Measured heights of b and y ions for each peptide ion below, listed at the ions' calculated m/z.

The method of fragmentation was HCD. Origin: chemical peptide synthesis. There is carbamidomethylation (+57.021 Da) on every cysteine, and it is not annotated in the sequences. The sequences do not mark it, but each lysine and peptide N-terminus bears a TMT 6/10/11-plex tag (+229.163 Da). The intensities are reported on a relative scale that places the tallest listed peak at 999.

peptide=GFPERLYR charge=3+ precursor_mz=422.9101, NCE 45
660.355 = 100 (b4)
531.313 = 50 (b3)
490.769 = 10 (y7(2+))
451.266 = 260 (y3)
434.260 = 839 (b2)
408.732 = 100 (b5(2+))
368.709 = 10 (y5(2+))
338.182 = 270 (y2)
304.187 = 60 (y4(2+))
287.192 = 999 (b1)
175.119 = 689 (y1)

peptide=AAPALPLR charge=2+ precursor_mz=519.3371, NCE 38
863.555 = 90 (b7)
750.471 = 30 (b6)
737.467 = 220 (y7)
666.430 = 390 (y6)
653.418 = 839 (b5)
569.377 = 40 (y5)
540.334 = 889 (b4)
498.340 = 60 (y4)
469.297 = 80 (b3)
385.256 = 210 (y3)
372.244 = 729 (b2)
369.237 = 90 (y7(2+))
333.719 = 20 (y6(2+))
301.207 = 579 (b1)
288.203 = 20 (y2)
175.119 = 999 (y1)

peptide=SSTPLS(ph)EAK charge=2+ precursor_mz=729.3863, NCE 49
715.419 = 70 (b5)
576.355 = 100 (y3)
505.282 = 629 (b3)
447.313 = 460 (y2)
404.234 = 999 (b2)
376.276 = 509 (y1)
317.202 = 779 (b1)

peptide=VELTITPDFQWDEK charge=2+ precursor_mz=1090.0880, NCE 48
806.425 = 30 (y4)
785.497 = 30 (b5)
672.413 = 260 (b4)
620.345 = 60 (y3)
571.365 = 350 (b3)
505.318 = 190 (y2)
458.281 = 999 (b2)
376.276 = 210 (y1)
329.239 = 500 (b1)

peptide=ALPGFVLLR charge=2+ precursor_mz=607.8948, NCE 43
927.586 = 80 (b7)
914.582 = 110 (y8)
814.502 = 260 (b6)
801.498 = 410 (y7)
715.434 = 490 (b5)
704.445 = 50 (y6)
647.424 = 20 (y5)
568.366 = 310 (b4)
511.344 = 10 (b3)
500.355 = 30 (y4)
414.291 = 619 (b2)
401.287 = 60 (y3)
301.207 = 999 (b1)
288.203 = 80 (y2)
175.119 = 719 (y1)

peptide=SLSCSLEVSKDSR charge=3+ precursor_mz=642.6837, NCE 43
1105.576 = 20 (b8)
1049.579 = 40 (y7)
1006.508 = 80 (b7)
920.536 = 40 (y6)
877.465 = 100 (b6)
876.466 = 60 (b12(2+))
832.950 = 50 (b11(2+))
821.468 = 50 (y5)
805.424 = 30 (y12(2+))
764.381 = 210 (b5)
748.882 = 30 (y11(2+))
677.349 = 100 (b4)
525.293 = 30 (y7(2+))
517.318 = 130 (b3)
460.772 = 60 (y6(2+))
430.286 = 170 (b2)
377.178 = 30 (y3)
317.202 = 190 (b1)
262.151 = 999 (y2)
175.119 = 250 (y1)